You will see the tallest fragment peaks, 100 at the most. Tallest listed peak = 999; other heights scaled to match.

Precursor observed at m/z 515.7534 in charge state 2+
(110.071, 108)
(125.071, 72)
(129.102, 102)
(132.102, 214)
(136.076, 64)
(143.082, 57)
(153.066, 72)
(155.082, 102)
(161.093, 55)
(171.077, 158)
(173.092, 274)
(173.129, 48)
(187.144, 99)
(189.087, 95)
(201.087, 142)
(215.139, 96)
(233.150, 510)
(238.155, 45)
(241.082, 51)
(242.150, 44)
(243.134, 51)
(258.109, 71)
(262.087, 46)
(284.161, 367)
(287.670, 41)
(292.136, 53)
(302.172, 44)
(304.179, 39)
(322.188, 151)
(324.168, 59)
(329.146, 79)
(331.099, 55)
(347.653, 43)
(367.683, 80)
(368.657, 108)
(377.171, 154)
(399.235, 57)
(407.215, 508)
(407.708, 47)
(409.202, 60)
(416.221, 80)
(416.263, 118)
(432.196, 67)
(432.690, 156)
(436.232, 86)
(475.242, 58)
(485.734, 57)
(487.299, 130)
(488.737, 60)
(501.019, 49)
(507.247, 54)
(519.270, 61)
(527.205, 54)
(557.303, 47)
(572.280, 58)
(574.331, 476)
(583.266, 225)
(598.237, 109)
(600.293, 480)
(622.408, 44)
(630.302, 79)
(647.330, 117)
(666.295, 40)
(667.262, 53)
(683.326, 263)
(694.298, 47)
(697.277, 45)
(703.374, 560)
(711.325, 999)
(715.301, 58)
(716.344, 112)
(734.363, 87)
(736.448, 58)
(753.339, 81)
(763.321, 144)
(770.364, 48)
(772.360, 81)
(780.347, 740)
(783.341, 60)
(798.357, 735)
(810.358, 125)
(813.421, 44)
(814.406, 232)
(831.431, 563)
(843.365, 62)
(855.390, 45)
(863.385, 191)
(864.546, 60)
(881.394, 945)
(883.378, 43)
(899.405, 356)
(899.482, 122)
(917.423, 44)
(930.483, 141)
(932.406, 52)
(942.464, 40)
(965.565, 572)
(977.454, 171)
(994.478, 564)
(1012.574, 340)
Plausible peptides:
#1 IAHNM[Oxidation]QSTL (almost certain)
Modified residues: oxidation on M5
Formula: C42H71N13O15S
Calculated mass: 1029.4913 Da
Precursor mass error: +0.9 ppm
Explained intensity: 38%
Backbone bonds with an ion: 7 of 8
Source protein: Stomatin (STOM, P27105)
Species: Homo sapiens
Order not shown by the fragments: A2-H3
Peak labels: y1 at 132.102, y2 at 233.150, y8 at 917.423, b3 at 322.188, b4 at 436.232, b5 at 583.266, b5 2+ at 292.136, b6 at 711.325, b7 at 798.357, b8 at 899.405, y2-H2O at 215.139, y3-H2O at 302.172, b3-H2O at 304.179, b5-CH4SO at 519.270, b6-CH4SO at 647.330, b6-NH3 at 694.298, b6-NH3 2+ at 347.653, b7-CH4SO at 734.363, b7-H2O at 780.347, b8-H2O at 881.394, a6 at 683.326, a7 at 770.364, internal HNM[Oxidation]Q at 527.205, imm. H at 110.071
Another precursor seems to contribute: AEQESARQL (2+), giving b2 at 201.087, b3 at 329.146, y3 at 416.263, y4 at 487.299, y5 at 574.331, y6 at 703.374, b7 at 772.360, y7 at 831.431

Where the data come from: The material is from Homo sapiens. Sample conditions: material: primary tumor tissue (colon); clinical group: colorectal adenocarcinoma; extract: HLA class I peptides (W6/32 immunoprecipitation). These are peptides measured without any protease digest. MS/MS acquired on Orbitrap Ascend.